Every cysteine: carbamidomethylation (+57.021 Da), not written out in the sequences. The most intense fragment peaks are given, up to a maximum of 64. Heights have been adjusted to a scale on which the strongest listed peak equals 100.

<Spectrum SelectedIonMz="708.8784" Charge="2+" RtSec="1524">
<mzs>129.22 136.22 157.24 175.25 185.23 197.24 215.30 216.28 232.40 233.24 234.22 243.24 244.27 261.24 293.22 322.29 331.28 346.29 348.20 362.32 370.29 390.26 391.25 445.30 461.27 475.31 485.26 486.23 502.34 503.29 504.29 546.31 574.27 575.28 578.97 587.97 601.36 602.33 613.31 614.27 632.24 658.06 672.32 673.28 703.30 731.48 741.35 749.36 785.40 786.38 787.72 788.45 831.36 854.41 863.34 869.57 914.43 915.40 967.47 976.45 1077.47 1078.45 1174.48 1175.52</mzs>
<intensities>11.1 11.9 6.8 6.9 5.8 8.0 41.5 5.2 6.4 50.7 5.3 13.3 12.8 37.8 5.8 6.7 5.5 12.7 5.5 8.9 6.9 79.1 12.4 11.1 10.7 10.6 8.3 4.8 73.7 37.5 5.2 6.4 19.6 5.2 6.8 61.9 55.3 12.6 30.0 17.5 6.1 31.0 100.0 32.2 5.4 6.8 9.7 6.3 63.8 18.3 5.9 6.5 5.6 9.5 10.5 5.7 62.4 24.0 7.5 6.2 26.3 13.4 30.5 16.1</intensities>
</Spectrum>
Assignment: ELPYEIAVGVNGR
Confidence in the match: very strong
Chemical formula: C63H101N17O20 | Bonds covered: 10 of 12 | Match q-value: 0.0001 | Organism: Drosophila melanogaster | Residues whose order the peaks leave open: E1-L2, N11-G12
Assigned peaks: 175.25 -> y1+ +R | 346.29 -> y3+ +NG | 445.30 -> y4+ +V | 502.34 -> y5+ +G | 601.36 -> y6+ +V | 672.32 -> y7+ +A | 785.40 -> y8+ +I | 914.43 -> y9+ +E | 1077.47 -> y10+ +Y | 1174.48 -> y11+ +P | 587.97 -> y11++ | 243.24 -> b2+ +EL | 632.24 -> b5+ +PYE | 322.29 -> b3-H2O+ | 215.30 -> a2+ | 475.31 -> a4+ | 788.45 -> a7+ | 485.26 -> b4-H2O+ or y5-NH3+ | 136.22 -> immonium Y | 602.33 -> y6+ iso1 | 673.28 -> y7+ iso1 | 786.38 -> y8+ iso1 | 1078.45 -> y10+ iso1 | 1175.52 -> y11+ iso1

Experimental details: The study covers Drosophila melanogaster and Homo sapiens. Recorded for this sample: strain: S2. Digestion enzyme: trypsin. Recorded on Orbitrap Fusion. Fragment masses are of low resolution, good to about 0.5 m/z.